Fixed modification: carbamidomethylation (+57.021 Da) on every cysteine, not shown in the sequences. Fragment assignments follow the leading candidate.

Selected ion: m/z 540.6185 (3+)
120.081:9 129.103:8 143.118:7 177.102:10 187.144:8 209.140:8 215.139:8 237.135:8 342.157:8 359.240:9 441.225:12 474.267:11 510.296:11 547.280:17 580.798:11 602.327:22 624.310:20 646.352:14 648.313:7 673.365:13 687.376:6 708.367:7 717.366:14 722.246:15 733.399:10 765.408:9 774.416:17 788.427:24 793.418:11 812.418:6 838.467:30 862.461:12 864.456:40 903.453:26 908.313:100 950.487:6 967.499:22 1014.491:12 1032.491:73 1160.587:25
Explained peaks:
120.08 → imm(F)
177.10 → a2
359.24 → y3
474.27 → y4
580.80 → y10++
602.33 → y5
673.37 → y6
708.37 → y13++
774.42 → y7
903.45 → y8
1014.49 → y9-H2O
1032.49 → y9
1160.59 → y10
Peptide candidates:
1. GFGVVKEETAQDLAR	high
Theoretical neutral mass: 1618.8315 Da
Precursor mass error: +1.3 ppm
Cleavages seen: 9 of 14
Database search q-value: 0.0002
From protein: NADP-dependent oxidoreductase domain-containing protein (PPAR00522_LOCUS21660, A0A7S0VKS4)
Protein positions: 69-83
Observed mass: 1618.834 Da
Order not shown by the fragments: G1-F2, G3-V5, L13-R15

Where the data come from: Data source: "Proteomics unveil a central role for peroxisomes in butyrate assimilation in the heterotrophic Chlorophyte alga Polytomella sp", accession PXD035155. The sample was obtained from Polytomella sp. SAG 198.80. Conditions of this sample: strain: SAG 198.80; material: cells; medium: HAP medium with acetate (1 gC/L); time: exponential growth phase. Proteins were subjected to digestion with trypsin. Data were collected on Q Exactive HF.